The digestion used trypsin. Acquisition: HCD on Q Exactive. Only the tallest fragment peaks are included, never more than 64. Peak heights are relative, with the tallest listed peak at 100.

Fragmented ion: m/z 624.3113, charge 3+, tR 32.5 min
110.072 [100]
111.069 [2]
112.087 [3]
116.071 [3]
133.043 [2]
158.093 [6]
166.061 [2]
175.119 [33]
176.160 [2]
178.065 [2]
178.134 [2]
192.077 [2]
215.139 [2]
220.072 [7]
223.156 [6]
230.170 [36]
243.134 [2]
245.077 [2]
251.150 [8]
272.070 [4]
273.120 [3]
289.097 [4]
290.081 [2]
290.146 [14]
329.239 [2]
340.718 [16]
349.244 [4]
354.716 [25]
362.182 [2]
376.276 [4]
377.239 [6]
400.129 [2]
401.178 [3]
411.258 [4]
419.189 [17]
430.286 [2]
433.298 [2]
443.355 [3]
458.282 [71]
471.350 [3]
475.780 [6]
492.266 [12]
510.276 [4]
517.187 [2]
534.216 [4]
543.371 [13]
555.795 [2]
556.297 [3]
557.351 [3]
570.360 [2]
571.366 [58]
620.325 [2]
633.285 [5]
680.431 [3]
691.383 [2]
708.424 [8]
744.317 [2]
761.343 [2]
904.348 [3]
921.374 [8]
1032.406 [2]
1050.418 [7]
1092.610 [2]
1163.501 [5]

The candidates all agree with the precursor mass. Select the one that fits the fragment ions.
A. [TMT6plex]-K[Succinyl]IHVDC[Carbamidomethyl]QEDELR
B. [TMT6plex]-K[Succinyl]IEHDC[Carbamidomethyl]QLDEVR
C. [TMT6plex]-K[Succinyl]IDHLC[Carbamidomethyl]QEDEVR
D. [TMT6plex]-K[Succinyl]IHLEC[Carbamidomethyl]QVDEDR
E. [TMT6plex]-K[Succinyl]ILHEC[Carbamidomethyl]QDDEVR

D
The counts of b and y ions that match are 6 for A, 3 for B, 3 for C, 16 for D and 10 for E.

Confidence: 90%
Fragment assignments:
110.072: H immonium
112.087: R-NH3 immonium
133.043: C(cam) immonium
158.093: y1-NH3
175.119: y1
215.139: internal LE-CO
223.156: internal IH-CO
230.170: tag ion
243.134: internal LE
245.077: internal DE
251.150: internal IH
272.070: internal EC[Carbamidomethyl]-H2O
273.120: y2-NH3
289.097: internal C[Carbamidomethyl]Q
290.081: internal EC[Carbamidomethyl]
290.146: y2
354.716: b3++
401.178: y3-H2O
411.258: b4++
419.189: y3
430.286: a1
458.282: b1
475.780: b5++
517.187: y4-NH3
534.216: y4
543.371: a2
555.795: b6++
571.366: b2
633.285: y5
680.431: a3
708.424: b3
744.317: y6-NH3
761.343: y6
904.348: y7-NH3
921.374: y7
1032.406: y8-H2O
1050.418: y8
1163.501: y9